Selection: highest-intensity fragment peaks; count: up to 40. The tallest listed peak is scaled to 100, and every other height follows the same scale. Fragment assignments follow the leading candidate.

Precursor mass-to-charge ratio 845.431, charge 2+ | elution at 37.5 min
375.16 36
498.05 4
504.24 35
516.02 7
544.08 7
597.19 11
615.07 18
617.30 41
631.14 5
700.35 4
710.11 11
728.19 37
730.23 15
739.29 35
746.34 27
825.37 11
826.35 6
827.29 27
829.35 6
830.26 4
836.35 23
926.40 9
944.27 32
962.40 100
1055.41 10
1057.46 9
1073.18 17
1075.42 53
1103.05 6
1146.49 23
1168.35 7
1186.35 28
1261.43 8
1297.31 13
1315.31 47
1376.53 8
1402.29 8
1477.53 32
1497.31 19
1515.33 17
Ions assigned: 375.16 (y3 +SIR); 504.24 (y4 +E); 617.30 (y5 +L); 746.34 (y6 +E); 962.40 (y8 +DT); 1075.42 (y9 +L); 1146.49 (y10 +A); 1261.43 (y11 +D); 631.14 (y11²⁺); 1376.53 (y12 +D); 1477.53 (y13 +T); 739.29 (y13²⁺); 544.08 (b5); 615.07 (b6 +A); 728.19 (b7 +L); 944.27 (b9 +DT); 1073.18 (b10 +E); 1186.35 (b11 +L); 1315.31 (b12 +E); 1402.29 (b13 +S); 829.35 (y7-H2O); 1057.46 (y9-H2O); 730.23 (y13-H2O²⁺); 597.19 (b6-H2O); 710.11 (b7-H2O); 825.37 (b8-H2O); 926.40 (b9-H2O); 1055.41 (b10-H2O); 1168.35 (b11-H2O); 1297.31 (b12-H2O); 516.02 (a5); 700.35 (a7); 836.35 (prec-H2O²⁺); 826.35 (b8-H2O isotope)
Best hit: IVTDDALDTELESIR - almost certain
Explained intensity: 91%
Bonds covered: 11 of 14
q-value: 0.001
From protein: A-type ATP synthase subunit I (atpI, Q9HND8)
Neutral mass: 1688.847 Da
Order taken from the database: I1-V2, D8-T9, I14-R15

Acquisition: Species in the dataset: Halobacterium salinarum and Homo sapiens. Sample conditions: strain: NRC-1; material: gas vesicle-depleted cell lysate; medium: complex Halobacterium medium with trace metals (CM+). The digest was prepared with trypsin. Fragmentation: CID; instrument: LTQ Orbitrap. The fragment scans are low resolution (about ±0.5 m/z).